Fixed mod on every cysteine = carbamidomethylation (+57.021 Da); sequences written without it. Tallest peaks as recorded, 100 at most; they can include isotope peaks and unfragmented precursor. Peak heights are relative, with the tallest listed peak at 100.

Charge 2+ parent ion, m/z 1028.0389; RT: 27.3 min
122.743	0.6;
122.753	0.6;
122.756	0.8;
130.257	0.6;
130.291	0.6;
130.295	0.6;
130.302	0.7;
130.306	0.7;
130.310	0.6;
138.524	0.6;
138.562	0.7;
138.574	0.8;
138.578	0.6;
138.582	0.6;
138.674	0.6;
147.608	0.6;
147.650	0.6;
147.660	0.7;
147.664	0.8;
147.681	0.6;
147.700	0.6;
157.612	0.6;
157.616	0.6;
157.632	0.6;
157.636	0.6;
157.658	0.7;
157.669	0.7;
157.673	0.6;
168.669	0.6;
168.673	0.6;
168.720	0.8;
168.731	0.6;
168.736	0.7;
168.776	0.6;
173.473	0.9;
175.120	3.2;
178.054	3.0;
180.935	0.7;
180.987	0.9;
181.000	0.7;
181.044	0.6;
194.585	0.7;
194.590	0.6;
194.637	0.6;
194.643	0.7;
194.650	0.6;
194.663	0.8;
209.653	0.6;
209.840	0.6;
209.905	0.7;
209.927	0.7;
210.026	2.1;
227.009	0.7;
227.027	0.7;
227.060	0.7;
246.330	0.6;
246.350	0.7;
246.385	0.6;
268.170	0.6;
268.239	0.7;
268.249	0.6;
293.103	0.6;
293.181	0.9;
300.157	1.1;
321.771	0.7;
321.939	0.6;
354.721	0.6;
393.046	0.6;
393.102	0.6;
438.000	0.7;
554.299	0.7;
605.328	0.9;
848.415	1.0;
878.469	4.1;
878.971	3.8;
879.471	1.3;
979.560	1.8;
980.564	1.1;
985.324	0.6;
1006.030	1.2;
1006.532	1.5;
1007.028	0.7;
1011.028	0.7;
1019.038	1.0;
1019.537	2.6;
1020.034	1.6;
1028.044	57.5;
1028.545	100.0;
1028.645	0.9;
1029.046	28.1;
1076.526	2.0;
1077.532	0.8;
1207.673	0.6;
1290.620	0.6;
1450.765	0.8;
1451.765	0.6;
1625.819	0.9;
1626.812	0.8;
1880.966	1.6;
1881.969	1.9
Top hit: GLELPVRVDVENETLTDR, strong
Modifications: none
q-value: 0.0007
Organism: Kuenenia stuttgartiensis
Fragment assignments: 1028.545 prec(2+) M+1, 1028.044 prec(2+), 1029.046 prec(2+) M+2, 878.469 y15(2+), 878.971 y15(2+) M+1, 175.120 y1, 1019.537 prec-NH3(2+), 1076.526 y9, 1881.969 b17 M+1, 979.560 b9, 1880.966 b17, 1020.034 prec-NH3(2+) M+1, 879.471 y15(2+) M+2, 980.564 b9 M+1, 300.157 b3, 1019.038 prec-H2O(2+), 848.415 y7, 605.328 y5, 1625.819 y14-NH3, 1626.812 y14-NH3 M+1, 1077.532 y9 M+1, 1450.765 b13, 1207.673 b11, 1290.620 y11, 1451.765 b13 M+1

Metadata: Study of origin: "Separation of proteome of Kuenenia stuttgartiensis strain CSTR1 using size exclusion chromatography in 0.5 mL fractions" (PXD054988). Taxon: Candidatus Kuenenia stuttgartensis. Recorded for this sample: run type: fraction series; strain: CSTR1; material: cell extract; extract: size exclusion fraction F4 (0.5 mL); fraction: F4. The enzyme used for digestion was trypsin. Instrument used: Orbitrap Fusion. Fragmentation used: HCD.